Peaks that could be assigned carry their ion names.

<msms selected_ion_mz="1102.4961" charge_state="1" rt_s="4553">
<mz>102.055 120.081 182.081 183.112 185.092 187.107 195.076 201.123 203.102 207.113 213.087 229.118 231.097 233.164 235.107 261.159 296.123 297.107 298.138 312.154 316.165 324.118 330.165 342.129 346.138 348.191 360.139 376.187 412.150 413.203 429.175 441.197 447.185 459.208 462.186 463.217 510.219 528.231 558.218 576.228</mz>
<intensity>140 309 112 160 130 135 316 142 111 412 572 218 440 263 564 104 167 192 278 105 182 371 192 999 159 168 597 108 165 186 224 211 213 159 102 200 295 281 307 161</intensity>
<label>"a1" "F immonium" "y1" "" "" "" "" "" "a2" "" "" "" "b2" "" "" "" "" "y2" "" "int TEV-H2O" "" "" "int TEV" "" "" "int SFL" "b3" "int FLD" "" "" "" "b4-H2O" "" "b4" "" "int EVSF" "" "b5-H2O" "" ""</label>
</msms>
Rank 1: ETEVSFLDY (confidence 0.99)
Calculated mass: 1101.4866 Da
Precursor error: +2.0 ppm
From protein: Copine-8 (CPNE8, Q86YQ8)
Position in protein: 293-301
Precursor neutral mass: 1101.489 Da
Stretches of unproven order: E1-T2, S5-L7

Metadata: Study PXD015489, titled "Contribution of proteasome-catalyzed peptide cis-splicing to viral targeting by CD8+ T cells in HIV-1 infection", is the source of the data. organism=Homo sapiens. Sample conditions: strain: C8166; material: T cell line cells; treatment: uninfected; extract: HLA class I-bound peptides (W6/32 immunoprecipitation). No protease step here; the peptides were measured undigested. Instrument used: Orbitrap Fusion Lumos.